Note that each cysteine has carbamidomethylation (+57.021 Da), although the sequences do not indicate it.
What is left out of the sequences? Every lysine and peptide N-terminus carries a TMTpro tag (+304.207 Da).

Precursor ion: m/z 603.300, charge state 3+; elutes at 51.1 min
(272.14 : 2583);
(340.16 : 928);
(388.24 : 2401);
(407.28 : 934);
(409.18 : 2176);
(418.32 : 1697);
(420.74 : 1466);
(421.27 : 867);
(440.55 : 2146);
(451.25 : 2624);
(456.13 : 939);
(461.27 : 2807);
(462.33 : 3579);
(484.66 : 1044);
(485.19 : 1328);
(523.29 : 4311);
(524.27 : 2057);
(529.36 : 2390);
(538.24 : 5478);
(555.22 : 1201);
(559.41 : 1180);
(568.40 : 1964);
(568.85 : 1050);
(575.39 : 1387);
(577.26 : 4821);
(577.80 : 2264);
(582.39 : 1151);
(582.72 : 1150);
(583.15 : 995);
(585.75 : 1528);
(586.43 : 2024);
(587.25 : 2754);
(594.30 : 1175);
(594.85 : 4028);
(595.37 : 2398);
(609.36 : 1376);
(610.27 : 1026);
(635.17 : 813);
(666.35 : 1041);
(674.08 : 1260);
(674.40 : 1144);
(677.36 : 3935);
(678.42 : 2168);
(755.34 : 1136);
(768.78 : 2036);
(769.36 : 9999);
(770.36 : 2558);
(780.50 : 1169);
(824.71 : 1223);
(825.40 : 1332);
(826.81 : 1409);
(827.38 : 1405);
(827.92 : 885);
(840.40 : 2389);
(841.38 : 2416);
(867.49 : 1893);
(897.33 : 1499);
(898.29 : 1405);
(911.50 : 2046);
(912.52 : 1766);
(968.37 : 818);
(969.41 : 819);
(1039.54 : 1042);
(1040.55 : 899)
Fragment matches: y4 at 538.24, b2 at 523.29, y10++ at 594.85, b4 at 677.36, y2 at 272.14, b5 at 840.40, y3 at 409.18, b4 isotope at 678.42, b6 at 911.50, b11++ at 768.78, y7 at 897.33, y5 at 609.36, y8++ at 485.19, b7 at 1039.54, b6++ at 456.13, y8 at 968.37
Best candidate: FAPGYAQCAEHPR
Assignment confidence: 0.99
Formula: C74[13C]7H119N21[15N]2O22S
Cleavages seen: 10 of 12
Observed mass: 1806.878 Da
Stretches of unproven order: F1-A2, P12-R13

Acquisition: organism=Streptomyces formicae. Sample details: material: whole-cell biomass; medium: SFM agar; time: 5 days growth. The proteins underwent trypsin digestion. Tandem mass spectra were obtained on Orbitrap Eclipse by means of CID fragmentation. Fragments were measured at unit resolution, so match them within 0.5 m/z.